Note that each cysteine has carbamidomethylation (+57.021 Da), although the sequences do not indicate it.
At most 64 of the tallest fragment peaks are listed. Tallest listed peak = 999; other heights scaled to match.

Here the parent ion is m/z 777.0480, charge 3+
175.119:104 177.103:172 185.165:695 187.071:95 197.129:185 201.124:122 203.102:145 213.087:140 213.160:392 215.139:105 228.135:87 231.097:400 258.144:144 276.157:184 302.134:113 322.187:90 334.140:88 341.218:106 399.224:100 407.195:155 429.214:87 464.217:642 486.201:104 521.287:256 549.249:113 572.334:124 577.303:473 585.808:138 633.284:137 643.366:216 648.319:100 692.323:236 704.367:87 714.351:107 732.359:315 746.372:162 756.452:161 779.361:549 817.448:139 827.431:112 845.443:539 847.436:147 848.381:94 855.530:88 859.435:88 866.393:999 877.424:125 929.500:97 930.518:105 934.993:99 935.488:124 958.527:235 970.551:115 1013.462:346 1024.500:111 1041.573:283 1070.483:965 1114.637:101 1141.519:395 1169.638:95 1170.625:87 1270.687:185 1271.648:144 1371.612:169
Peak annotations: 276.16 y2 | 407.20 y3 | 464.22 y4 | 577.30 y5 | 692.32 y6 | 779.36 y7 | 866.39 y8 | 1013.46 y9 | 1070.48 y10 | 1141.52 y11 | 1371.61 y13 | 213.16 b2 | 399.22 b4 | 732.36 b7 | 845.44 b8 | 958.53 b9 | 258.14 y2-H2O | 848.38 y8-H2O | 714.35 b7-H2O | 827.43 b8-H2O | 185.17 a2 | 704.37 a7 | 817.45 a8 | 187.07 int. GE | 197.13 int. IT-H2O | 203.10 int. TE-CO | 213.09 int. TE-H2O | 215.14 int. IT | 231.10 int. TE | 302.13 int. TEA | 334.14 int. EGF
Candidate: LVGEEGFLITEAGFSSDIGMEK
Certainty: 0.99
Mods: none
Explained intensity: 69%
Backbone bonds with an ion: 15 of 21
Protein match: C-1-tetrahydrofolate synthase, cytoplasmic (PSYICH_LOCUS15104, A0A9P0GLG2)
Position in protein: 688-709
Measured neutral mass: 2328.122 Da
Stretches of unproven order: L1-V2, G3-E4, E5-F7, T10-E11, E21-K22

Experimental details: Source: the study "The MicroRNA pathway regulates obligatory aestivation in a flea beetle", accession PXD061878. Sampled organism(s): Psylliodes chrysocephalus. Protease: trypsin. Recorded with HCD fragmentation (instrument: Q Exactive).